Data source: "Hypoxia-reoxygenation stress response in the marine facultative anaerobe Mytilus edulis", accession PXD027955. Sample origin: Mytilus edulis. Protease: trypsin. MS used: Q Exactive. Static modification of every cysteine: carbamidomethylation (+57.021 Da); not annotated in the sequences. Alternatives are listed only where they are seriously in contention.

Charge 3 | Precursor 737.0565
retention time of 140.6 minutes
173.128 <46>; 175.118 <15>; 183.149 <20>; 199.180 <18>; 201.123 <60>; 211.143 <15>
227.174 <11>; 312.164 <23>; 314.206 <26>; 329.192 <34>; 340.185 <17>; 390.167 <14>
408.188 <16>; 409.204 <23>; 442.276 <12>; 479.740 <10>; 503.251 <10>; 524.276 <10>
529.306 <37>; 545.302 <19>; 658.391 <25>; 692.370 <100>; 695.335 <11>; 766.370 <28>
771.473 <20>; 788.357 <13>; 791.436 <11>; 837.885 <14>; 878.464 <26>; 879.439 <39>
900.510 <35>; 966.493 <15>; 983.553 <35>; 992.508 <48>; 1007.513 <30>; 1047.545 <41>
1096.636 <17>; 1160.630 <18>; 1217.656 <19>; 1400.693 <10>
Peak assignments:
175.118  y1 +R
329.192  y3 +PG
442.276  y4 +I
529.306  y5 +S
692.370  y6 +Y
791.436  y7 +V
878.464  y8 +S
1007.513  y9 +E
1217.656  y11 +PI
992.508  b8
312.164  y3-17
1400.693  b12-18
201.123  a2
183.149  int. LP-28
211.143  int. LP
340.185  int. PIE
408.188  int. PFY
Call: DLDKPFYLPIESVYSIPGR
Reliability: 0.99
Chemical formula: C104H157N23O30
Theoretical neutral mass: 2208.1467 Da
Matched intensity: 50%
Protein: Elongation factor Tu, mitochondrial (MEDL_8704, A0A8S3QDV1)
Residues: 267-285
Species: Mytilus edulis
Likely interfering peptide: TVLIM(+15.99)ELINNVAK/2 at m/z 737.42, with b3 314.206, y5 545.302, y7 771.473, y8 900.510, y9 1047.545, y10 1160.630